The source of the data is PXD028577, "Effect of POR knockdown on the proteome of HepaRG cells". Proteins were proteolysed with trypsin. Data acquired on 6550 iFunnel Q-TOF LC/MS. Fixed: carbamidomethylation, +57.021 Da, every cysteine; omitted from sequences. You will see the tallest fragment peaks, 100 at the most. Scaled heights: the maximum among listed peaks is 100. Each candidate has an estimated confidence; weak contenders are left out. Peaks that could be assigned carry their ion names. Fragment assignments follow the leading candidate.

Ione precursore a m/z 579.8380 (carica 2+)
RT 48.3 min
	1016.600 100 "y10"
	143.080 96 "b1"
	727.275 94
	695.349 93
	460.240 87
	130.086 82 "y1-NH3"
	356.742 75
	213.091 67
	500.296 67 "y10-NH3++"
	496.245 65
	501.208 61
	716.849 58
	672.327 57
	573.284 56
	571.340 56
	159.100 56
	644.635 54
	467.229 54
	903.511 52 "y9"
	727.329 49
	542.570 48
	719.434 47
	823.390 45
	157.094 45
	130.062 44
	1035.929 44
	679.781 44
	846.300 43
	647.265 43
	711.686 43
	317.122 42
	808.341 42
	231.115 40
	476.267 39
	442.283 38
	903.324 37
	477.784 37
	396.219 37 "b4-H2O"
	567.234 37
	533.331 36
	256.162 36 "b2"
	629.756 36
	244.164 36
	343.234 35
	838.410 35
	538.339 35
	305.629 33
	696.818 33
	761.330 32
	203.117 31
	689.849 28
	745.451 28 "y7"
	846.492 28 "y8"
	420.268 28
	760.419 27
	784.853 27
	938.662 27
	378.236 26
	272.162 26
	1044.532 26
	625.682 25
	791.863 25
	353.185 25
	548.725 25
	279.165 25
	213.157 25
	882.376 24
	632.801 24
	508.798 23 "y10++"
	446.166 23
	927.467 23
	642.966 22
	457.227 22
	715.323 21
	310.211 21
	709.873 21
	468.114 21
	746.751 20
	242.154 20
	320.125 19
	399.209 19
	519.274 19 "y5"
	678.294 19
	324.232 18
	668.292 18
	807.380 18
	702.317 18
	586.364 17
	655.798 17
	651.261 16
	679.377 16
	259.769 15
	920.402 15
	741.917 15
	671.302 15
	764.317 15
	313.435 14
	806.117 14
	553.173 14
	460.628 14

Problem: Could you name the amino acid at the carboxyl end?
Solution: It is lysine (K).

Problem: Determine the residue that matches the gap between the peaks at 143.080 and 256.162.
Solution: Gap of 113.082 observed, consistent with residue mass 113.084 for leucine or isoleucine (L/I).

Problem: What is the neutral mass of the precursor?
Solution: Neutral mass: 1157.661 Da; formula: (m/z − 1.00728) × 2.

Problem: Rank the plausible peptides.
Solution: (carb)-VIGTLLGTVDK [85%] or none of these [15%]

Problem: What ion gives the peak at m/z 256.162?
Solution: The ion b2 accounts for m/z 256.162: the first 2 residues (VI), charge 1+.